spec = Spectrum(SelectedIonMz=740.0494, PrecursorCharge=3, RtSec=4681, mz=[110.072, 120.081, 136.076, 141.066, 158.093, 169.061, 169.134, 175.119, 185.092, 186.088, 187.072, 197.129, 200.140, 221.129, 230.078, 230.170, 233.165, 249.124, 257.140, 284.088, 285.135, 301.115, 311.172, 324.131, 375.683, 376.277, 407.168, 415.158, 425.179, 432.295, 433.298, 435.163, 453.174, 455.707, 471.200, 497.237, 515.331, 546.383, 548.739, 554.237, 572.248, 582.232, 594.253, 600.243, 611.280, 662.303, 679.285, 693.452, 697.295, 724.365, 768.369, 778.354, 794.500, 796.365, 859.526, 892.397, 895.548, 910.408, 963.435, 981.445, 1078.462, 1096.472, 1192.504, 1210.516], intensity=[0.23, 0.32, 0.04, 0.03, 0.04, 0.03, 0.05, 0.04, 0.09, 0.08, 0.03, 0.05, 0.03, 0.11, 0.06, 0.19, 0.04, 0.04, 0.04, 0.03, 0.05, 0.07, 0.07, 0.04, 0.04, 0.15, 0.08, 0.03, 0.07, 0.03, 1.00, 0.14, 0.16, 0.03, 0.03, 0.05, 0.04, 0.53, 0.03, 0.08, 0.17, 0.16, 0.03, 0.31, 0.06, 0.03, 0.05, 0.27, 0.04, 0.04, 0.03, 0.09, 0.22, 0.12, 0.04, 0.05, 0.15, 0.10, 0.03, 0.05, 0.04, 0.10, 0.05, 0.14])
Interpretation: EGEHFPVNADNLTTFLGK[+229.1629] 99%
Modifications: a TMT 6/10/11-plex tag on K18
Chemical formula: C97[13C]4H153N24[15N]O31
Precursor error: -0.2 ppm
Protein: Lon protease homolog, mitochondrial (Lon, Q7KUT2)
Neutral mass: 2217.126 Da
Annotated peaks:
* 110.072 = immonium H
* 120.081 = immonium F
* 158.093 = int. NA-CO
* 169.061 = b2-H2O
* 169.134 = int. PV-CO
* 186.088 = int. NA
* 187.072 = b2
* 197.129 = int. PV
* 221.129 = int. TF-CO
* 230.078 = int. DN
* 230.170 = cleaved tag
* 249.124 = int. TF
* 257.140 = int. HF-CO
* 285.135 = int. HF
* 301.115 = int. NAD
* 311.172 = int. PVN
* 324.131 = int. GEH
* 376.277 = y1
* 415.158 = int. NADN
* 425.179 = a4
* 433.298 = y2
* 435.163 = b4-H2O
* 453.174 = b4
* 455.707 = b8++
* 471.200 = int. GEHF
* 497.237 = int. PVNAD
* 546.383 = y3
* 548.739 = b10++
* 572.248 = a5
* 582.232 = b5-H2O
* 600.243 = b5
* 611.280 = int. PVNADN
* 662.303 = b12++
* 679.285 = b6-H2O
* 693.452 = y4
* 697.295 = b6
* 768.369 = a7
* 778.354 = b7-H2O
* 794.500 = y5
* 796.365 = b7
* 892.397 = b8-H2O
* 895.548 = y6
* 910.408 = b8
* 963.435 = b9-H2O
* 981.445 = b9
* 1078.462 = b10-H2O
* 1096.472 = b10
* 1192.504 = b11-H2O
* 1210.516 = b11

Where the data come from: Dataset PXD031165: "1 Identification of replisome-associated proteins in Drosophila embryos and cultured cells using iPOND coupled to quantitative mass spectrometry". The biological source of the sample is Drosophila melanogaster. Sample conditions: extract: iPOND streptavidin pull-down of EdU-labelled nascent chromatin; multiplexed conditions: EdU pulse and thymidine chase replicates. Digestion: trypsin. Precursors were fragmented using HCD.